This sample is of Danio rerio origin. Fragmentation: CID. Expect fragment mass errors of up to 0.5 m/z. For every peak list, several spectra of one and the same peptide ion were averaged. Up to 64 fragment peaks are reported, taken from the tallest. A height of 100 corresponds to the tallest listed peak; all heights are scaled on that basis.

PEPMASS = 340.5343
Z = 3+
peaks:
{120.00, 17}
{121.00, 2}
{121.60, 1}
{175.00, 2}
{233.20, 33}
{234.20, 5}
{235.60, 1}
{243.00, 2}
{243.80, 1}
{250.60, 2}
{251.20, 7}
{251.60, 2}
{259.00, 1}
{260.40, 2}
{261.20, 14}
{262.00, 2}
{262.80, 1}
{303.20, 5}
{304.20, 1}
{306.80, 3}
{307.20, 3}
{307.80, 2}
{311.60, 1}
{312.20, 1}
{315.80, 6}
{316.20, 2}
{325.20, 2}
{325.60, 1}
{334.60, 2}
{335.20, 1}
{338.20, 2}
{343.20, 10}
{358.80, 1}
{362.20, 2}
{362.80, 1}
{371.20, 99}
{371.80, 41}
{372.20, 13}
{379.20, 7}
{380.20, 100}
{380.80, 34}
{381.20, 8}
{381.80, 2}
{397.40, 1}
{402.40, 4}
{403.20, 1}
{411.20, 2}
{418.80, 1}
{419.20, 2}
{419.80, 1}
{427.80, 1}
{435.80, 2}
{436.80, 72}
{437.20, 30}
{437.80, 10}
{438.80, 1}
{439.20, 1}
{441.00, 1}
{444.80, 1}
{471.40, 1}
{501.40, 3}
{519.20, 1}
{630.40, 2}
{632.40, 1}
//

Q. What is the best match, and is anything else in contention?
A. FLEEVVKR [0.99]

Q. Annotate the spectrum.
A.
m/z 380.20: y6++
m/z 371.20: y6-H2O++
m/z 436.80: y7++
m/z 233.20: a2
m/z 120.00: F immonium
m/z 261.20: b2
m/z 315.80: y5++
m/z 303.20: y2
m/z 402.40: y3
m/z 306.80: y5-H2O++
m/z 501.40: y4
m/z 630.40: y5
m/z 403.20: y3 isotope

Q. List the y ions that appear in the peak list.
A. y2, y3, y4, y5, y6 and y7.

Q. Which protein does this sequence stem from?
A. 4-trimethylaminobutyraldehyde dehydrogenase A (aldh9a1a, Q7ZVB2), residues 318 to 325.